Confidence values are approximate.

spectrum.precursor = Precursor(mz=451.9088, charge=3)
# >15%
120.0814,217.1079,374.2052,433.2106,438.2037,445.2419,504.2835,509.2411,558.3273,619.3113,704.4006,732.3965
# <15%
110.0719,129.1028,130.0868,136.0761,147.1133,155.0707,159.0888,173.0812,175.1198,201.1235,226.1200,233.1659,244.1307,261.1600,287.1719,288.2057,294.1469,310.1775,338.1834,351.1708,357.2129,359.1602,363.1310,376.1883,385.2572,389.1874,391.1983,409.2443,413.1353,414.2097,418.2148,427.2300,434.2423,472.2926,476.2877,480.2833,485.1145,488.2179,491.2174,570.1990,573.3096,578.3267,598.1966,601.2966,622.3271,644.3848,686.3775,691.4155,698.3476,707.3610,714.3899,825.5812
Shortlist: {"KDFLDIIASGM[+15.9949]K": "99%"}
PTMs: oxidation on M11
Share of listed intensity explained: 71%
Backbone bonds with an ion: 10 of 11
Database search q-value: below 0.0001
Precursor neutral mass: 1352.705 Da
Peak identities:
120.0814  imm F
129.1028  y1-H2O
130.0868  y1-NH3
147.1133  y1
226.1200  b2-H2O
233.1659  FL-CO internal
244.1307  b2
261.1600  FL internal
287.1719  y3-CH4SO
294.1469  y2
351.1708  y3
374.2052  y4-CH4SO
376.1883  DFL internal
391.1983  b3
438.2037  y4
445.2419  y5-CH4SO
476.2877  a4
491.2174  DFLD internal
504.2835  b4
509.2411  y5
558.3273  y6-CH4SO
601.2966  b5-H2O
619.3113  b5
622.3271  y6
704.4006  a6
714.3899  b6-H2O
732.3965  b6

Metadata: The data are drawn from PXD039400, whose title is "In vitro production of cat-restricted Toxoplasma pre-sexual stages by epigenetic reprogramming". Species listed for the study: Homo sapiens and Toxoplasma gondii RH. Conditions of this sample: strain: RH AP2XII-1 mAID / AP2XI-2 mAID; material: infected human foreskin fibroblast cells; genotype: AP2XII-1 and AP2XI-2 conditional double knockdown (auxin-inducible degron); treatment: indole-3-acetic acid (AP2 depletion); time: 48 h; medium: DMEM with 10% fetal bovine serum. Digestion protease: trypsin. The mass spectrometer was Q Exactive HF.